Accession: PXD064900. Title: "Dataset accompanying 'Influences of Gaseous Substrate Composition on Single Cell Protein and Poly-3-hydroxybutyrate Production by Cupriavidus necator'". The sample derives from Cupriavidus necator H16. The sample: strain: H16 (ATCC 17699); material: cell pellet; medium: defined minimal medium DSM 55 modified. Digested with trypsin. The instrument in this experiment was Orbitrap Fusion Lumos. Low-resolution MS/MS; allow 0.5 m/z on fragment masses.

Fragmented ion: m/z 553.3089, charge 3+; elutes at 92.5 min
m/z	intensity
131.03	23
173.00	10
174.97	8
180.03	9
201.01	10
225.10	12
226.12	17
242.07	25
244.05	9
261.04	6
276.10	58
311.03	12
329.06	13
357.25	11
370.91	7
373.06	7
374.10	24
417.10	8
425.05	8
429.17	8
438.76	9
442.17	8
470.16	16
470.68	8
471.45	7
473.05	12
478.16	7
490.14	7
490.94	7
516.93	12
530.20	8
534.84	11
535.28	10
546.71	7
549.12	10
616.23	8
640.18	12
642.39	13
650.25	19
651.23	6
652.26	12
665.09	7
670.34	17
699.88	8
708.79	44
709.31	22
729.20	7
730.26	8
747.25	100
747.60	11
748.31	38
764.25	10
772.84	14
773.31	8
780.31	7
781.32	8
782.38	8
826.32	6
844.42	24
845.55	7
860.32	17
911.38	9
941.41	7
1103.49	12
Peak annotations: 174.97 (y(1)) | 276.10 (y(2)) | 478.16 (y(4)) | 549.12 (y(5)) | 650.25 (y(6)) | 747.25 (y(7)) | 860.32 (y(8)) | 1103.49 (y(10)) | 708.79 (y(13)²⁺) | 473.05 (y(13)³⁺) | 772.84 (y(14)²⁺) | 242.07 (b(2)) | 329.06 (b(3)) | 442.17 (b(4)) | 670.34 (b(6)) | 911.38 (b(8)) | 373.06 (y(3)-H2O) | 729.20 (y(7)-H2O) | 730.26 (y(7)-NH3) | 699.88 (y(13)-H2O²⁺) | 225.10 (b(2)-NH3) | 311.03 (b(3)-H2O) | 652.26 (b(6)-H2O) | 780.31 (b(7)-H2O) | 374.10 (y(7)²⁺ or y(3)-NH3) | 651.23 (y(6) iso1)
Top candidate: IQSILDKLPTASDTR
Match confidence: secure
Modifications: none
Molecular formula: C71H124N20O25
Monoisotopic mass: 1656.9046 Da
Precursor error: +0.1 ppm
Matched intensity: 54%
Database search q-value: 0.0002
Source protein: ATPase (H16_A2973, Q0K7H2)
Taxon: Cupriavidus necator
Residues whose order the peaks leave open: S12-D13